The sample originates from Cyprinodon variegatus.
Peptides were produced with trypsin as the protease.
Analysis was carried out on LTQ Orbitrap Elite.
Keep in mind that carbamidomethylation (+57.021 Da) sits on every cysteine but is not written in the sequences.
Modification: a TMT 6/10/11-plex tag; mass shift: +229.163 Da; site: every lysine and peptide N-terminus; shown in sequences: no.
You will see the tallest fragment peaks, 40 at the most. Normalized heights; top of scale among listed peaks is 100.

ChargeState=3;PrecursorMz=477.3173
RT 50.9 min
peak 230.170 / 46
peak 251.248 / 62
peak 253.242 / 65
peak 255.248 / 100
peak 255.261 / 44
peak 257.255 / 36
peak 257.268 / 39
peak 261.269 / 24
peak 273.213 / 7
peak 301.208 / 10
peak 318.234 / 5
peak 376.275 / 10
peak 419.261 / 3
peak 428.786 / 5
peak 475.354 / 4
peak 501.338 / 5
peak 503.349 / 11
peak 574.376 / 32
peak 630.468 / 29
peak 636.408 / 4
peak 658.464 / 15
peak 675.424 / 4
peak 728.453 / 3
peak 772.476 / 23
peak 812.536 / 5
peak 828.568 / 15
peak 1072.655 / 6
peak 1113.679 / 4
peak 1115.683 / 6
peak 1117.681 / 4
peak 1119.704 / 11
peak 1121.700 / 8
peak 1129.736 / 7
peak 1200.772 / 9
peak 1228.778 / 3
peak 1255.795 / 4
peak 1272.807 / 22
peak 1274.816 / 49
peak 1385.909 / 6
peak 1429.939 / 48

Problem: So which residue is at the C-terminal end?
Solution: Residue: lysine (K).

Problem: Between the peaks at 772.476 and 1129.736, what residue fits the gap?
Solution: It works out to 357.260, which fits lysine (K) with a TMT 6/10/11-plex tag (residue mass 357.258).

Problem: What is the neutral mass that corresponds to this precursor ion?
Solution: 1428.930 Da; that is (m/z − 1.00728) times 3.

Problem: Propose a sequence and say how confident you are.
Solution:
1. AKPTPTK	0.99

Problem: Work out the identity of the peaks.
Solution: tag ion 230.170, a1+ 273.213, b1+ 301.208, y1+ 376.275, b4++ 428.786, y3+ 574.376, a2+ 630.468, b2+ 658.464, y4+ 675.424, y5+ 772.476, y6+ 1129.736, precursor+ 1429.939

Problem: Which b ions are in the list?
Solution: b1, b2 and b4.